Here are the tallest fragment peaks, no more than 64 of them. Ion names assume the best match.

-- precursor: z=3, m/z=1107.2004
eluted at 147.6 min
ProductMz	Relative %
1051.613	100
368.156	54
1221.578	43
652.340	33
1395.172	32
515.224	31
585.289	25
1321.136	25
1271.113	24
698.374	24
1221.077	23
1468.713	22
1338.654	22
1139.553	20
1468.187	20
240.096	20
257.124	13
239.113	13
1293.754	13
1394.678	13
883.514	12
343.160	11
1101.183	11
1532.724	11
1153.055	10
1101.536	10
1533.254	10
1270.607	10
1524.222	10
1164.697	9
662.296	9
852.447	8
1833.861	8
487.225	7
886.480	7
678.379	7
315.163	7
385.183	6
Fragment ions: 652.340 = y5, 852.447 = y14²⁺, 1139.553 = y19²⁺, 1221.077 = y20²⁺ +Y, 1270.607 = y21²⁺ +V, 1321.136 = y22²⁺ +T, 1394.678 = y23²⁺ +F, 1468.187 = y24²⁺ +F, 257.124 = b2 +QQ, 385.183 = b3 +Q, 239.113 = b2-H2O, 240.096 = b2-NH3, 368.156 = b3-NH3, 515.224 = b4-NH3, 662.296 = b5-NH3, 1101.183 = parent-H2O³⁺, 1101.536 = parent-NH3³⁺, 1221.578 = y20²⁺ isotope, 1271.113 = y21²⁺ isotope, 1395.172 = y23²⁺ isotope
Putative IDs: {"QQQFFTVYSENEDSERQPILLDVYSQR": "90%"}
PTMs: none | Precursor mass error: +0.0 ppm | Intensity explained: 57% | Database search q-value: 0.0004 | Taxon: Saccharomyces cerevisiae | Precursor neutral mass: 3318.579 Da | Order not shown by the fragments: S9-D13, S14-D22, V23-R27

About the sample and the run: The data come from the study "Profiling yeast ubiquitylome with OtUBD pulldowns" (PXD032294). Origin (species): Saccharomyces cerevisiae. Conditions of this sample: material: whole cell lysate, affinity pulldown eluate; medium: YPD; time: mid-exponential phase. Proteins were proteolysed with trypsin. Which instrument? Q Exactive.